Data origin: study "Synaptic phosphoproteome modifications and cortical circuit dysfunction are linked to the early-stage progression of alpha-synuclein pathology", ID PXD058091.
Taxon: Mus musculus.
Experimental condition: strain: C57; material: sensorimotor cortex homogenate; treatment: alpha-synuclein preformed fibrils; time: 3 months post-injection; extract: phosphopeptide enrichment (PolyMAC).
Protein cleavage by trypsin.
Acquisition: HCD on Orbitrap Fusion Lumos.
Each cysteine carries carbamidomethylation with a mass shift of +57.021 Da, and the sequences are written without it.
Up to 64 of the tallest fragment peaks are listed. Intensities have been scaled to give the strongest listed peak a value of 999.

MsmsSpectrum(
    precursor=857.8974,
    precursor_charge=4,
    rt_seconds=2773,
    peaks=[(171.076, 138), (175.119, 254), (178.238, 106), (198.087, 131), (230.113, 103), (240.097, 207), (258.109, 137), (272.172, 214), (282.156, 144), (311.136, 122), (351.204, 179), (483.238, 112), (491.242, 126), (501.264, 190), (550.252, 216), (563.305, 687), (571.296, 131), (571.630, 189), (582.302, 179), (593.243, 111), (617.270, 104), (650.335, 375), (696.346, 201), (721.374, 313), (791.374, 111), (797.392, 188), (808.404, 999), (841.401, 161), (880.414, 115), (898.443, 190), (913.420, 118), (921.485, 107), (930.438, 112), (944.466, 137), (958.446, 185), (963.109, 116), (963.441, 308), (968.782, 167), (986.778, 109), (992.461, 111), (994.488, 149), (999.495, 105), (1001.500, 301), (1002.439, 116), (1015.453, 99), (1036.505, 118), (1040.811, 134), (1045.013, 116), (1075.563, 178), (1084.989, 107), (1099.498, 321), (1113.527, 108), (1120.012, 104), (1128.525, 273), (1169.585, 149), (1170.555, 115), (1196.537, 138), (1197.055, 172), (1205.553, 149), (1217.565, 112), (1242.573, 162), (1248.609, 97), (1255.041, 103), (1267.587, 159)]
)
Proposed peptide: RYYVNTTTNETTWERPSS(+79.97)SPGISASPGPHR
Reliability: tentative, 45%
Next best: RYYVNTTTNETTWERPS(+79.97)SSPGISASPGPHR [doubtful, 30%]; RYYVNTTTNETTWERPSSS(+79.97)PGISASPGPHR [doubtful, 15%]; RYYVNTTTNETT(+79.97)WERPSSSPGISASPGPHR [doubtful, 5%]
Source protein: Growth arrest-specific protein 7 (Gas7, F6QB26); Location: 93-122; Observed mass: 3427.560 Da
Marked peaks, taking the likeliest candidate: y1 = 175.12, y5^2+ = 282.16, b3 = 483.24, b8-H2O^2+ = 491.24, y5 = 563.31, b4 = 582.30, y6 = 650.34, b5 = 696.35, y7 = 721.37, y8-NH3 = 791.37, b6 = 797.39, y8 = 808.40, b7 = 898.44, y9 = 921.49, b15^2+ = 958.45, y19-H3PO4^2+ = 994.49, b8 = 999.50, y20-H3PO4^2+ = 1045.01, y11 = 1075.56, b9 = 1113.53, b19-H3PO4^2+ = 1128.53, b21-H3PO4^2+ = 1205.55, b10 = 1242.57